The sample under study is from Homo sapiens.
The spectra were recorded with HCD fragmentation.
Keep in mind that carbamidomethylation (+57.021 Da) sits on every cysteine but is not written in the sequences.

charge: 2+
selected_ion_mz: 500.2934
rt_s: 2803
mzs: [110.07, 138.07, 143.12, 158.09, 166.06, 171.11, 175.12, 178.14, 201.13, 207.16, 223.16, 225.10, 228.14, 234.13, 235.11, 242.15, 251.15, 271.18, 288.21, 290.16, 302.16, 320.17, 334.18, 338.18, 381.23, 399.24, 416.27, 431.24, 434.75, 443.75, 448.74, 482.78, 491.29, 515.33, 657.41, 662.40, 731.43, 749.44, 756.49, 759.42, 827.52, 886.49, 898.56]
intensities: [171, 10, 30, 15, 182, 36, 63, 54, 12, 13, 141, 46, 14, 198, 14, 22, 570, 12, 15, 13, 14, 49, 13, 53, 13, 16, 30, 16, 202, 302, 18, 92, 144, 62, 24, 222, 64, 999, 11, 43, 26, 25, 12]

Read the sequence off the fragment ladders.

The precursor is at m/z 500.2934, its charge is 2+, and its neutral mass is 998.572 Da.

With water plus a proton (19.018) as the starting point, the y ladder from the C-terminus reads:
y1 175.12: +156.10 = R
y2 288.21: +113.09 = L/I
y3 416.27: +128.06 = Q
y4 515.33: +99.06 = V
y5 662.40: +147.07 = F
y6 749.44: +87.04 = S
y7 886.49: +137.05 = H
Gap between the last y ion and the whole peptide (MH+): 113.09 = L/I

Starting from a proton (1.007), the b series reads from the N-terminus:
b2 251.15: +250.14 = a gap that could be H + L/I
b3 338.18: +87.03 = S

The peptide assignment is LHSFVQLR, for which the calculated mass is 998.566 Da. The masses do not tell L from I, so that choice is not read from the ladders.

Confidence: very strong
Matched peaks:
175.12  y1 +R
288.21  y2 +L
416.27  y3 +Q
515.33  y4 +V
662.40  y5 +F
749.44  y6 +S
886.49  y7 +H
443.75  y7 2+
251.15  b2 +LH
338.18  b3 +S
158.09  y1-NH3
271.18  y2-NH3
399.24  y3-NH3
731.43  y6-H2O
434.75  y7-H2O 2+
320.17  b3-H2O
234.13  b4-H2O 2+
223.16  a2
491.29  p-H2O 2+
225.10  int(HS)
228.14  int(VQ)
235.11  int(SF)
242.15  int(QL)
334.18  int(SFV)
110.07  imm(H)